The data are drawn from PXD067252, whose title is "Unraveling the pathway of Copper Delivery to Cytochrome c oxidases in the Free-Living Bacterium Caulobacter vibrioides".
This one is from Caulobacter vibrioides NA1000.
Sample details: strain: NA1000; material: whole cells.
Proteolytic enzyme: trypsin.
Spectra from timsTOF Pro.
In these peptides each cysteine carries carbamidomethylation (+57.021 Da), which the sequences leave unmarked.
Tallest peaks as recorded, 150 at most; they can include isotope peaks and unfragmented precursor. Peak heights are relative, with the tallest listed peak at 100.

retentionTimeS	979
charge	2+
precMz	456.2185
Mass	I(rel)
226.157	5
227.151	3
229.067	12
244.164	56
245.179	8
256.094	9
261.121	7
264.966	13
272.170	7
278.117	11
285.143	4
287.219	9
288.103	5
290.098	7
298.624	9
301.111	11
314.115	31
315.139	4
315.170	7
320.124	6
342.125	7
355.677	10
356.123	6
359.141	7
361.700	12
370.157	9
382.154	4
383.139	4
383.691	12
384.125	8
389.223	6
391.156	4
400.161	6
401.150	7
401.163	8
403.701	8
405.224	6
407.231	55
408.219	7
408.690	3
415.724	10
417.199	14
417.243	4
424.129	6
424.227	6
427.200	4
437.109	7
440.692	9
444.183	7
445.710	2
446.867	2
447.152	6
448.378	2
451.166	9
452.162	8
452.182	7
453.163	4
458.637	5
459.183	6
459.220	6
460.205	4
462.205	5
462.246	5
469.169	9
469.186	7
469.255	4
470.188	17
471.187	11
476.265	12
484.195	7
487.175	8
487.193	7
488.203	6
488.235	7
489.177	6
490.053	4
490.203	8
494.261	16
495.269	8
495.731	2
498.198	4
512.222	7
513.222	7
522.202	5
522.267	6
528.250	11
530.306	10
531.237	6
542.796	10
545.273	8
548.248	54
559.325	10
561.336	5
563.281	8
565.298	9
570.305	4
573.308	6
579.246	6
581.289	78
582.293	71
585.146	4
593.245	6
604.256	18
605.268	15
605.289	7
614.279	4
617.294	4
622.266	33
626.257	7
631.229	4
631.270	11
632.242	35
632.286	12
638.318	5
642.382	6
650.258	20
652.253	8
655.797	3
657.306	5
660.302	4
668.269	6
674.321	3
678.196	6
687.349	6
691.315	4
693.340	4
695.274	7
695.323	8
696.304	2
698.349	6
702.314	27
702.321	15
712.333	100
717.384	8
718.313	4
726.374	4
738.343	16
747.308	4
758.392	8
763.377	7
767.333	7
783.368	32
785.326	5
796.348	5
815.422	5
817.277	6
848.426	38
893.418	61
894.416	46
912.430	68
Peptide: QAMSSYPK (0.99)
Chemical formula: C39H62N10O13S | Explained intensity: 25% | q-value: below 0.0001 | Protein match: UDP-N-acetylmuramoylalanine--D-glutamate ligase (murD, B8H096) | Protein positions: 352-359
Interpreted peaks: 244.164 = y2 +PK | 407.231 = y3 +Y | 494.261 = y4 +S | 581.289 = y5 +S | 712.333 = y6 +M | 783.368 = y7 +A | 668.269 = b6 | 563.281 = y5-H2O | 314.115 = b3-NH3 | 400.161 = b4-H2O | 401.150 = b4-NH3 | 487.193 = b5-H2O | 650.258 = b6-H2O | 747.308 = b7-H2O | 495.269 = y4 iso1